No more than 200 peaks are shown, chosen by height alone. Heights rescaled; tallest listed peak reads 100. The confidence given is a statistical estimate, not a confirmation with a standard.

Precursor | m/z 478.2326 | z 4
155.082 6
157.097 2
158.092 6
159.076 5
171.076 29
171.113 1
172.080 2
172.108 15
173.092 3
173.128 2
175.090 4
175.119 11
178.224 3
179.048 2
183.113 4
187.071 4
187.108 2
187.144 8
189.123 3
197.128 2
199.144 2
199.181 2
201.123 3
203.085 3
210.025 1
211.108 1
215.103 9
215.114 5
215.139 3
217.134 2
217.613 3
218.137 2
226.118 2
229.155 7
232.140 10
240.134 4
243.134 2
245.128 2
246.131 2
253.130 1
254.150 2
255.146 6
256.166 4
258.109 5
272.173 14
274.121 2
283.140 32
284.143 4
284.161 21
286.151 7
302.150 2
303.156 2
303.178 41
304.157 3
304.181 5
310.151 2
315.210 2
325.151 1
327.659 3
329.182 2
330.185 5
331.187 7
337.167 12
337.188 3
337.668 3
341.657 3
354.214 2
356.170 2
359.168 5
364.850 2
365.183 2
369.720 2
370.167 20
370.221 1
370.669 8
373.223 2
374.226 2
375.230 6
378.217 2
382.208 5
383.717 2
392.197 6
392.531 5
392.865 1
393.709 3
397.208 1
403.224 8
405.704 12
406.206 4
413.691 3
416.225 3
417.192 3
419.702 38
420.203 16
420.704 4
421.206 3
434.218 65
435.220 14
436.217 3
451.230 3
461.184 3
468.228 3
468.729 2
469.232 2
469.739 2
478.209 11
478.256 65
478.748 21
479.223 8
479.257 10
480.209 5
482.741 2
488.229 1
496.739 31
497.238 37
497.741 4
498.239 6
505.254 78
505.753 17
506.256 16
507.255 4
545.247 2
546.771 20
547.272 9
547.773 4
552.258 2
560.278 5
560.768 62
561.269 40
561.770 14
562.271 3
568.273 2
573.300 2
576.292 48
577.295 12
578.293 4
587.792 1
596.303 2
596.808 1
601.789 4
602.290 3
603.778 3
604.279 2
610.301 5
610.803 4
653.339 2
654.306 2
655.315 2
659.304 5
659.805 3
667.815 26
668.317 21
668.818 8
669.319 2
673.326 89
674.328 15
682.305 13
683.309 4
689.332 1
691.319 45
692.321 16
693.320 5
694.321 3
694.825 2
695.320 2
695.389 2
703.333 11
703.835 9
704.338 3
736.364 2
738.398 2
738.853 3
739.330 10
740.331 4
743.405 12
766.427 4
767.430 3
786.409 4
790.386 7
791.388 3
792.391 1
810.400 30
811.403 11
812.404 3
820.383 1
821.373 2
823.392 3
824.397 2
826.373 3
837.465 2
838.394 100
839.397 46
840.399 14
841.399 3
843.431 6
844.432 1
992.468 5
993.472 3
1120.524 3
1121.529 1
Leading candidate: SRDWHGVPGQVDAAMAGR
Probability correct: 99%
PTMs: none
Molecular formula: C80H124N28O25S
Precursor error: -0.0 ppm
Explained intensity: 64%
Bond coverage: 15 of 17
Species: Homo sapiens
Observed mass: 1908.901 Da
Peptide ends: one end was not made by the enzyme
Order not shown by the fragments: S1-D3
Assignments:
  838.39 b7
  505.25 y5
  434.22 y4
  560.77 b10++
  576.29 y6
  839.40 b7 isotope
  691.32 y7
  303.18 y3
  561.27 b10++ isotope
  419.70 b7++
  497.24 int. PGQVD
  283.14 int. PGQ
  496.74 b9++
  810.40 a7
  667.82 b12++
  668.32 b12++ isotope
  370.17 b6++
  420.20 b7++ isotope
  506.26 y5 isotope
  692.32 y7 isotope
  840.40 b7 2nd isotope
  435.22 y4 isotope
  561.77 b10++ 2nd isotope
  682.31 b5
  577.30 y6 isotope
  811.40 a7 isotope
  175.12 y1
  703.33 b13++
  739.33 b6
  232.14 y2
  215.10 int. VD
  703.84 b13++ isotope
  668.82 b12++ 2nd isotope
  370.67 b6++ isotope
  790.39 y8
  286.15 y3-NH3
  155.08 int. PG
  498.24 int. PGQVD isotope
  158.09 y1-NH3
  159.08 int. DA-CO
  359.17 b3
  992.47 b9
  659.30 b12-NH3++
  215.11 y2-NH3
  382.21 int. VPGQ
  304.18 y3 isotope
  610.30 b11++
  258.11 int. DAA
  693.32 y7 2nd isotope
  507.26 y5 2nd isotope
  187.07 int. DA
  420.70 b7++ 2nd isotope
  683.31 b5 isotope
  610.80 b11++ isotope
  740.33 b6 isotope
  175.09 int. AM-CO
  284.14 int. PGQ isotope
  601.79 b11-NH3++
  341.66 b5++
  468.23 b8++
  417.19 y4-NH3
  738.85 b14++
  421.21 b7++ 3rd isotope
  812.40 a7 2nd isotope
  562.27 b10++ 3rd isotope
  659.81 b12-NH3++ isotope
  704.34 b13++ 2nd isotope
  217.61 y4++
  203.09 int. AM
  791.39 y8 isotope
  993.47 b9 isotope
  841.40 b7 3rd isotope
  694.32 y7 3rd isotope
  1120.52 b10
  602.29 b11-NH3++ isotope
  545.25 b4
  274.12 int. AAM
  654.31 a5
  669.32 b12++ 3rd isotope
  187.11 int. VD-CO
  254.15 int. GVP
  568.27 int. PGQVDA
  552.26 b10-NH3++
  821.37 b7-NH3
  157.10 int. GV
  197.13 int. VP
  468.73 b8++ isotope
  820.38 b7-H2O
  253.13 y5++
  792.39 y8 2nd isotope
  1121.53 b10 isotope

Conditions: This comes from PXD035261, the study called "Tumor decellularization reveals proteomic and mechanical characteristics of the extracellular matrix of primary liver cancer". The sample derives from Homo sapiens. Protease used: trypsin. How were the spectra acquired? On Orbitrap Fusion Lumos, using HCD.